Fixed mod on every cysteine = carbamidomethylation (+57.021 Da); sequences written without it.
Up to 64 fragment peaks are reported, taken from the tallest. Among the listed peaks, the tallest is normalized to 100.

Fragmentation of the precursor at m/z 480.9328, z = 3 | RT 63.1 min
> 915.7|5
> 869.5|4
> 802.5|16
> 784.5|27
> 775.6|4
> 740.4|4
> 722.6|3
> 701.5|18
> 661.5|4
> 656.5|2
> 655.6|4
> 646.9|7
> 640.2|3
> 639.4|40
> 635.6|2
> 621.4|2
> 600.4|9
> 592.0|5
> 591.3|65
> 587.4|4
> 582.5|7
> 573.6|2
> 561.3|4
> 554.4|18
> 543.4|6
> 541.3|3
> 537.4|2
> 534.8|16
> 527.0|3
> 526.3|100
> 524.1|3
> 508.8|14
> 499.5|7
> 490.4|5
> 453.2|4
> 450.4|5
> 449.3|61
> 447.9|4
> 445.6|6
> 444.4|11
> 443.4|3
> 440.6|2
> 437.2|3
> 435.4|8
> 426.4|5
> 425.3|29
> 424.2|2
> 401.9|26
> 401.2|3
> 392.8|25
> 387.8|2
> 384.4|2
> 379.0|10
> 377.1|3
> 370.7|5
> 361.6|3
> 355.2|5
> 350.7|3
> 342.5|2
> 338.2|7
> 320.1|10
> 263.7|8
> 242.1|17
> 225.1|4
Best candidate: LQLAQFTITSYR
Chance of being right: 99%
PTMs: none
Formula: C66H105N17O19
Precursor mass error: -0.5 ppm
Share of listed intensity explained: 73%
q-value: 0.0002
What each peak is:
526.3,y4
591.3,y10-H2O++
449.3,b8-H2O++
639.4,y5
425.3,y3
784.5,b7-H2O
401.9,b7++
392.8,b7-H2O++
554.4,b5
701.5,b6
242.1,b2
802.5,b7
444.4,y7++
320.1,y2-H2O or y5++
600.4,y10++
435.4,y7-H2O++
263.7,y4++
370.7,y6++
355.2,b3
915.7,b8
740.4,y6
640.2,y5 isotope
621.4,y5-H2O

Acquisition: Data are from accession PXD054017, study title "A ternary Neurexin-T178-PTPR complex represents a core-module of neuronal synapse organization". The study's record names Mus musculus and Rattus norvegicus. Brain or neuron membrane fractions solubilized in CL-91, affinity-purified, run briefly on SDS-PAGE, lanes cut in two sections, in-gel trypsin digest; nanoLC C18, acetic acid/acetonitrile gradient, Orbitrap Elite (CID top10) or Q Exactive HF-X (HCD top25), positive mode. Experimental condition: material: brain membrane fraction; treatment: affinity purification with anti-GBRA1; method: Orbitrap Elite, CID top10. Digest: trypsin. The fragment scans are low resolution (about ±0.5 m/z).